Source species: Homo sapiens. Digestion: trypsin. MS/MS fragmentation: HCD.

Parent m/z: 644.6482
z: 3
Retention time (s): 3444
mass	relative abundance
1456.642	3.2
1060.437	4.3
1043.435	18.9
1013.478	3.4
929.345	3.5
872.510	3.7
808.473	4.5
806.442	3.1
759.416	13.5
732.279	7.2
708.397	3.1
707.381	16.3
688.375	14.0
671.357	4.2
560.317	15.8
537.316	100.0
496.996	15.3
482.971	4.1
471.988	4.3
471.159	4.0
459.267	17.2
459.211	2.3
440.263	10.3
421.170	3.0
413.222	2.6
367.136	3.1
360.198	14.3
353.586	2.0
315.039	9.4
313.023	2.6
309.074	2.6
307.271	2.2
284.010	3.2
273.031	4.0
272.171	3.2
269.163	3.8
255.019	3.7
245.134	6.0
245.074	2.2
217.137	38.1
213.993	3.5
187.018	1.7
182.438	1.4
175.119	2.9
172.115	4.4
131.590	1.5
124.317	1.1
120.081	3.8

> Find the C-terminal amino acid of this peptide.
Arginine [R].

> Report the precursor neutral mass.
In daltons, 1930.923, from (m/z − 1.00728) × 3.

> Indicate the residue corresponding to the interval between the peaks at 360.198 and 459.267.
The gap comes to 99.069. The residue that fits is valine (V), residue mass 99.068.

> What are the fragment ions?
y1 175.119
y3 360.198
y4 459.267
y5 560.317
y6 688.375
y7 759.416
y8 872.510
b2 245.074
b6 732.279
b9 1060.437
y6-NH3 671.357
b4-H2O 471.159
b8-H2O 929.345
b13-NH3 1456.642

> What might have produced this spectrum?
{"EDPM[+15.9949]GWQSLLAQTVANR": "almost certain, 99%"}